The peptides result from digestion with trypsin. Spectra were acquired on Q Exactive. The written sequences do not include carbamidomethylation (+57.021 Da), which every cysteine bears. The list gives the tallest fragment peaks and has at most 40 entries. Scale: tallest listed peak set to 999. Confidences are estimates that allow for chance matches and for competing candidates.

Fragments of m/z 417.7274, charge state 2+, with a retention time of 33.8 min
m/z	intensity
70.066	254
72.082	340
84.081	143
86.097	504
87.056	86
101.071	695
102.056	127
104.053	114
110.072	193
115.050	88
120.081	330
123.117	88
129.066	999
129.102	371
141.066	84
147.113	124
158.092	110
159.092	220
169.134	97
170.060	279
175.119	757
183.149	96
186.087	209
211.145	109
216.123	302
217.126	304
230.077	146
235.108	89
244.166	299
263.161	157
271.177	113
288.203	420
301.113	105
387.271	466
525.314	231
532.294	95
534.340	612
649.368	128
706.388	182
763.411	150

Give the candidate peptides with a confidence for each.
- AGGDFVLR | 99%

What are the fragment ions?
{"72.082": "immonium V", "86.097": "immonium L/I", "87.056": "internal GG-CO", "101.071": "a2", "115.050": "internal GG", "120.081": "immonium F", "129.066": "b2", "158.092": "a3", "175.119": "y1", "186.087": "b3", "230.077": "internal GGD", "271.177": "y2-NH3", "288.203": "y2", "301.113": "b4", "387.271": "y3", "534.340": "y4", "649.368": "y5", "706.388": "y6", "763.411": "y7"}

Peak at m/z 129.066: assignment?
Peak at m/z 129.066, assigned b2: the first 2 residues (AG), charge 1+.

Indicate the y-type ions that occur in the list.
y1, y2, y3, y4, y5, y6 and y7.

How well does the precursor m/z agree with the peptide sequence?
The calculated value is m/z 417.7271, and the resulting error is +0.8 ppm.

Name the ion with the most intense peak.
m/z 129.066 represents b2, namely the first 2 residues (AG), charge 1+.